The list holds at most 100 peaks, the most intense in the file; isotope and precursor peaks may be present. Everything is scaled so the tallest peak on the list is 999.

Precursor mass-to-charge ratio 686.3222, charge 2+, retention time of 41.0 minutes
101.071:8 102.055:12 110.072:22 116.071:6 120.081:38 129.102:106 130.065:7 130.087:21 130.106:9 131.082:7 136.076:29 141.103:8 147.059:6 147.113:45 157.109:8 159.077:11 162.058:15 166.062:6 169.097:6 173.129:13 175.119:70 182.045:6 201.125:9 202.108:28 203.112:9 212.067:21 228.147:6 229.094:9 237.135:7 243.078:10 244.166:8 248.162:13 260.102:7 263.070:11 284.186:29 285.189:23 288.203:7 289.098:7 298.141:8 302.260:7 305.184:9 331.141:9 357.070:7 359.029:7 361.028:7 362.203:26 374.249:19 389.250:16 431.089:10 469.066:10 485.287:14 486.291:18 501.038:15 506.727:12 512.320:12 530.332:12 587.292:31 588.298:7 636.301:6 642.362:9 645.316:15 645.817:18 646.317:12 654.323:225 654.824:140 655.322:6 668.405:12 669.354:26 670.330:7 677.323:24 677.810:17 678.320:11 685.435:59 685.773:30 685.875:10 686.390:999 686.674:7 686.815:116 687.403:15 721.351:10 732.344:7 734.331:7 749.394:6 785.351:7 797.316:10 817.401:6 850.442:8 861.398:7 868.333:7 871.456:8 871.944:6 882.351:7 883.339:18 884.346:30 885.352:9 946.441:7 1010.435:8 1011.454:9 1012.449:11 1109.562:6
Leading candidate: RAPFDM(ox)FEGGTK, confident
Mods: oxidation on M6; Share of listed intensity explained: 28%; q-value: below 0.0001; From protein: Heat shock protein 90 (HSP2, D7FJU9); Residues: 327-338; Residues the ladder does not order: R1-A2, P3-D5, F7-E8
Interpreted peaks: 147.11 y1, 248.16 y2, 305.18 y3, 362.20 y4, 785.35 y7, 228.15 b2, 587.29 b5, 734.33 b6, 1010.44 b8, 129.10 y1-H2O, 130.09 y1-NH3, 721.35 y7-CH4SO, 882.35 y8-H2O, 883.34 y8-NH3, 670.33 b6-CH4SO, 817.40 b7-CH4SO, 946.44 b8-CH4SO, 654.32 parent-CH4SO²⁺, 677.32 parent-H2O²⁺, 677.81 parent-NH3²⁺, 102.06 imm. E, 120.08 imm. F, 130.11 y1-H2O 13C, 588.30 b5 13C, 654.82 parent-CH4SO²⁺ 13C, 655.32 parent-CH4SO²⁺ 13C2

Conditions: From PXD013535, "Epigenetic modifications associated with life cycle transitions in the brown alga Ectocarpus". Material from Ectocarpus siliculosus was analysed. Experimental condition: strain: Ec32; material: histones from isolated nuclei; extract: acid-extracted histones, SDS-PAGE gel band, protease digest. Proteins were cut into peptides with trypsin. Measured on Q Exactive HF-X (HCD).